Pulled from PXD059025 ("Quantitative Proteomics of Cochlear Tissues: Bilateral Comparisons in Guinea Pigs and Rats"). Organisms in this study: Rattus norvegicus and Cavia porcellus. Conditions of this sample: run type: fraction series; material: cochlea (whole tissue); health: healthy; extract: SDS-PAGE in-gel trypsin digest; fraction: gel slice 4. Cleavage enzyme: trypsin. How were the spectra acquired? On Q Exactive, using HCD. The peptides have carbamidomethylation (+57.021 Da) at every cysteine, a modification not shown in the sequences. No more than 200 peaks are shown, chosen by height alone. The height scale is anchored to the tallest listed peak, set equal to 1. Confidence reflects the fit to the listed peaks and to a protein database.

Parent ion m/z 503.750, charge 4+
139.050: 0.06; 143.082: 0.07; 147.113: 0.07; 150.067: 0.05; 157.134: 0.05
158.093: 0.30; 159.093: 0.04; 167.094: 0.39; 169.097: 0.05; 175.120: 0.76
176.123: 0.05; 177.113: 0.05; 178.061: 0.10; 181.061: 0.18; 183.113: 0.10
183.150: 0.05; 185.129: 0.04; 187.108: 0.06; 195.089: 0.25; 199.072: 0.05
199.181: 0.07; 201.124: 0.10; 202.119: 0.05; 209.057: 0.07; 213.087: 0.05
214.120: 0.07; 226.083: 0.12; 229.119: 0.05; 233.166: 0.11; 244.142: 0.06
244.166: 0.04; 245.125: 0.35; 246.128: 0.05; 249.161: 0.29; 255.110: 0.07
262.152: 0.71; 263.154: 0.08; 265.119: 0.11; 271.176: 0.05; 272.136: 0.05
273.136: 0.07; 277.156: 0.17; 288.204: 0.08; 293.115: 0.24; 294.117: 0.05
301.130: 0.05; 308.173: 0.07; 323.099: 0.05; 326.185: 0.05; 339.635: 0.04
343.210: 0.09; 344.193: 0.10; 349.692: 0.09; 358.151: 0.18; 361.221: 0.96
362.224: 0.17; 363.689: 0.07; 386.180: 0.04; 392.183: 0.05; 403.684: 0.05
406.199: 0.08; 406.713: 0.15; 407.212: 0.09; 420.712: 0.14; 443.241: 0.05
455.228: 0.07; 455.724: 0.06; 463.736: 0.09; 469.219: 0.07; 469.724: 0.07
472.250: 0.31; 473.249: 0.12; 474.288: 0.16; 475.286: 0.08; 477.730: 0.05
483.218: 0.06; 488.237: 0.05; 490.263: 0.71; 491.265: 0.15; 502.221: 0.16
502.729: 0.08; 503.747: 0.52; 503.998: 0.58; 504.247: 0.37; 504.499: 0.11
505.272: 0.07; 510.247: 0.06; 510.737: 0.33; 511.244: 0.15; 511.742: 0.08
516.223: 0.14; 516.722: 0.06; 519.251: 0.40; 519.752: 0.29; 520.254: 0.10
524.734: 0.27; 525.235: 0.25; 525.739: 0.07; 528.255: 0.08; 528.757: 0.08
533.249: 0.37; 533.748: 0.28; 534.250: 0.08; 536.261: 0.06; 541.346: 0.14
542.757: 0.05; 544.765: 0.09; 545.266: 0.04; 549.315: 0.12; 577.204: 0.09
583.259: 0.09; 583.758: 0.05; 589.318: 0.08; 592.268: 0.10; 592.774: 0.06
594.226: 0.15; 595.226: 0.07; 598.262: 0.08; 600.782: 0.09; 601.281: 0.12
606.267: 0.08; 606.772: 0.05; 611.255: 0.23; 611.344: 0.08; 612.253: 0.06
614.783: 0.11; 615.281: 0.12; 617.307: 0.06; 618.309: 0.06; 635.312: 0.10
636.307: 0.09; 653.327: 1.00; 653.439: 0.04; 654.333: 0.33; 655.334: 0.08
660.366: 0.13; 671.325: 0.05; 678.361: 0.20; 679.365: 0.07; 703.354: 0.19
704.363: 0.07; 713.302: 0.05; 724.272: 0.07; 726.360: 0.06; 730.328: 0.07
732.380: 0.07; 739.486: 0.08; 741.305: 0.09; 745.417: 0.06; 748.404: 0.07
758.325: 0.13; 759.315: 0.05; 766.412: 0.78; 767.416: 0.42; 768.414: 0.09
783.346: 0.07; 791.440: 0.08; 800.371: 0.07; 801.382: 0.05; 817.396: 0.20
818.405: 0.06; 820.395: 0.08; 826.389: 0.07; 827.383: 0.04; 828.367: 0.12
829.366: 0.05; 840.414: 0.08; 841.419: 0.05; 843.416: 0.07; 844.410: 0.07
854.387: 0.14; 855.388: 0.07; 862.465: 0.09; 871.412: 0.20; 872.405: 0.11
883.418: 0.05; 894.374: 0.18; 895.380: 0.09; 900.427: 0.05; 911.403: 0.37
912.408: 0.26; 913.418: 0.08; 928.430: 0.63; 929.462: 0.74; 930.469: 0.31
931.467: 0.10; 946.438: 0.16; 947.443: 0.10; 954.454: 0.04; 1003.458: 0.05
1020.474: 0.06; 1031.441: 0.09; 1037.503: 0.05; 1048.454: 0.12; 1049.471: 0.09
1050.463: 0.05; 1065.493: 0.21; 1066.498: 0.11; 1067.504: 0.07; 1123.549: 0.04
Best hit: ENNDRFIGHYLYEVSR
Confidence: 99%
Formula: C89H130N26O28; Calculated mass: 2010.9548 Da; Cleavages seen: 8 of 15; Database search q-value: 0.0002; Source protein: Albumin (ALB, Q6WDN9); Neutral mass: 2010.971 Da; Order taken from the database: E1-I7, H9-Y10
Identified fragments:
- y1-NH3, 158.093
- internal GH-CO, 167.094
- internal VS-H2O, 169.097
- y1, 175.120
- y1 isotope, 176.123
- internal VS, 187.108
- internal GH, 195.089
- internal EV-CO, 201.124
- b2-H2O, 226.083
- internal EV, 229.119
- y2-H2O, 244.142
- y2-NH3, 245.125
- y2-NH3 isotope, 246.128
- internal YL-CO, 249.161
- y2, 262.152
- y2 isotope, 263.154
- internal YE-CO, 265.119
- internal DR, 272.136
- internal HY-CO, 273.136
- internal YL, 277.156
- internal YE, 293.115
- internal YE isotope, 294.117
- internal HY, 301.130
- internal IGH, 308.173
- y3-H2O, 343.210
- y3-NH3, 344.193
- internal GHY, 358.151
- y3, 361.221
- y3 isotope, 362.224
- internal NDR, 386.180
- internal YEV, 392.183
- internal LYE, 406.199
- y4-H2O, 472.250
- y4-H2O isotope, 473.249
- y4, 490.263
- y4 isotope, 491.265
- p^4, 503.747
- p^4 isotope, 503.998
- p^4 2nd isotope, 504.247
- p^4 3rd isotope, 504.499
- b9-H2O^2, 533.249
- b9-H2O^2 isotope, 533.748
- b9-H2O^2 2nd isotope, 534.250
- b5-H2O, 611.255
- b10-H2O^2, 614.783
- b10-H2O^2 isotope, 615.281
- y5-H2O, 635.312
- y5-NH3, 636.307
- y5, 653.327
- y5 isotope, 654.333
- y5 2nd isotope, 655.334
- b11-H2O^2, 671.325
- y6-H2O, 748.404
- b6-H2O, 758.325
- b6-NH3, 759.315
- y6, 766.412
- y6 isotope, 767.416
- y6 2nd isotope, 768.414
- b7-H2O, 871.412
- b8-H2O, 928.430
- b8, 946.438
- b8 isotope, 947.443
- b9-H2O, 1065.493
- b9-H2O isotope, 1066.498
- b9-H2O 2nd isotope, 1067.504
- y9, 1123.549